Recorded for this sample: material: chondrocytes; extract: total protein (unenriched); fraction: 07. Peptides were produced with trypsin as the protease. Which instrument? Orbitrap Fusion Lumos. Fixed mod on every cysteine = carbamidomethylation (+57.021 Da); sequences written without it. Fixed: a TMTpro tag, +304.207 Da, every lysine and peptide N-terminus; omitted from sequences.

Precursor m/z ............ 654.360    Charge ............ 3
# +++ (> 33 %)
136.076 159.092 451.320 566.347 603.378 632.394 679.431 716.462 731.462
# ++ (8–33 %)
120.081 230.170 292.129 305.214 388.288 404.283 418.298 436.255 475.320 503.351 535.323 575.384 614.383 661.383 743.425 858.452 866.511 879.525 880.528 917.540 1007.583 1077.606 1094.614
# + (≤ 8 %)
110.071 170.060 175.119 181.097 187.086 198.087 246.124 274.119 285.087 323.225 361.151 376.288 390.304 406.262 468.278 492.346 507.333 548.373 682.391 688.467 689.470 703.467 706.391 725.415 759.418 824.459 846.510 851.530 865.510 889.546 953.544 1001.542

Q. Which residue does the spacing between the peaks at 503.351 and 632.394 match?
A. The residue matching the gap of 129.043 is glutamate (E), residue mass 129.043.

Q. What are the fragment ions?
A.
- y_1 +K, 451.320
- y_2 +Y, 614.383
- y_3 +E, 743.425
- y_4 +D, 858.452
- b_1 +V, 404.283
- b_2 +V, 503.351
- b_3 +E, 632.394
- b_4 +V, 731.462
- b_5 +W, 917.540
- y_3-H2O, 725.415
- a_1, 376.288
- a_4, 703.467
- a_5, 889.546
- imm(Y), 136.076
- imm(W), 159.092
- cleaved tag, 305.214

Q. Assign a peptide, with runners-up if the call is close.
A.
  VVEVWWDEYK, 0.99